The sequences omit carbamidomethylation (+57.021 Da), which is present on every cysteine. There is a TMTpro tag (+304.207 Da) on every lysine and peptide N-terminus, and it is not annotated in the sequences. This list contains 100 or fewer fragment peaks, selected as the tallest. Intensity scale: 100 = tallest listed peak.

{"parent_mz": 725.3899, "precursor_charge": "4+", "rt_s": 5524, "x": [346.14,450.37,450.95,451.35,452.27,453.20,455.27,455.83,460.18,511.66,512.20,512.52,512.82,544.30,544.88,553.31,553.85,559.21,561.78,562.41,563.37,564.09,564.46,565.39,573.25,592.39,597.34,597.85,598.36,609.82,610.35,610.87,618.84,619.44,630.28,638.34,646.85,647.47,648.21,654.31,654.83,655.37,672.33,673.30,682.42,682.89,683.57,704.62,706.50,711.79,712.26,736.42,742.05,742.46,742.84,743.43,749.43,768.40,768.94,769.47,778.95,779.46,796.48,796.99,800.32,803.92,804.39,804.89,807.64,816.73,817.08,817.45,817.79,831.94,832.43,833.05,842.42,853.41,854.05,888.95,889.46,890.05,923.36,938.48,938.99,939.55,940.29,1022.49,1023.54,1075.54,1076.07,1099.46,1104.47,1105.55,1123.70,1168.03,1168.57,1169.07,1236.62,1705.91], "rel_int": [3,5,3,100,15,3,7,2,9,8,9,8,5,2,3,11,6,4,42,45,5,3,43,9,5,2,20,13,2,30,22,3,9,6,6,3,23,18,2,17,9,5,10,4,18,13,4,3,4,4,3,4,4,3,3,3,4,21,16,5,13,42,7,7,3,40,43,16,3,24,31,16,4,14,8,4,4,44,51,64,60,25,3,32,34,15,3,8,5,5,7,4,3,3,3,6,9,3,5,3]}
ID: SGETEDVTIADLAVAVNCGQIK 0.99
Mods: only the fixed ones
Elemental formula: C111[13C]14H210N28[15N]4O43S
Error: +0.1 ppm
Intensity explained: 43%
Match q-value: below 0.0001
Protein: Enolase (eno, A0A291Q9C5)
Observed mass: 2897.530 Da
Explained peaks:
451.35,y1
452.27,y1+i
455.27,y5^2
512.52,y6^2
561.78,y7^2
564.46,y2
565.39,y2+i
597.34,y8^2
618.84,b9^2
646.85,y9^2
654.31,b10^2
682.42,y10^2
749.43,y4
768.40,b12^2
796.48,y12^2
804.39,b13^2
831.94,y13^2
853.41,b14^2
889.46,b15^2
923.36,b6
938.48,b16^2
1022.49,b7
1075.54,b18^2
1123.70,b8
1168.57,b20^2
1236.62,b9
1705.91,b14

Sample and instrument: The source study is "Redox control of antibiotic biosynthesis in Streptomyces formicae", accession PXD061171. Sample organism: Streptomyces formicae. The sample: material: whole-cell biomass; medium: SFM agar; time: 5 days growth. The proteins had been digested by trypsin. Which instrument and fragmentation? Orbitrap Eclipse and CID. Fragment masses are of low resolution, good to about 0.5 m/z.